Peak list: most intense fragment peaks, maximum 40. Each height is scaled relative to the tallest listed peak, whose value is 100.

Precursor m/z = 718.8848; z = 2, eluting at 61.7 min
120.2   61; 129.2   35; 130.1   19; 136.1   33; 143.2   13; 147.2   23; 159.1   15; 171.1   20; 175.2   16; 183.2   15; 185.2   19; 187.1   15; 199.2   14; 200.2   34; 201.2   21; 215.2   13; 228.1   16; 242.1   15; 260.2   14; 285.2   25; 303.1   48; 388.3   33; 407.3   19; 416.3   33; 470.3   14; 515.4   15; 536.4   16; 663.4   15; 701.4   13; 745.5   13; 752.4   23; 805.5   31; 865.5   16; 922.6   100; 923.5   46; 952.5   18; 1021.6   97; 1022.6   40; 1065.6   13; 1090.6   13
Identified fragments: 120.2 = immonium F, 129.2 = y1-18, 147.2 = y1, 171.1 = b2-18, 260.2 = y2, 285.2 = b3-18, 303.1 = b3, 388.3 = a4, 407.3 = y3, 416.3 = b4, 515.4 = b5, 536.4 = y4, 752.4 = y6, 865.5 = y7, 922.6 = y8, 923.5 = y8 M+1, 1021.6 = y9, 1022.6 = y9 M+1
Rank 1: STNIVGLTDEFIK
Conf.: almost certain
PTMs: none
Molecular formula: C64H105N15O22
Precursor mass error: -0.6 ppm
Protein match: Acidic leucine-rich nuclear phosphoprotein 32 family member A (A0A913Y9R4)
Species: Exaiptasia diaphana
Measured neutral mass: 1435.755 Da

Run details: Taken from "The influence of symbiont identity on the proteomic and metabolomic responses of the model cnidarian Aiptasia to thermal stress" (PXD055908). The sample derives from Exaiptasia diaphana. Conditions of this sample: material: host tissue fraction (symbionts removed). The digestion used trypsin. Data were collected with HCD fragmentation on Orbitrap Fusion Lumos. Expect fragment mass errors of up to 0.5 m/z.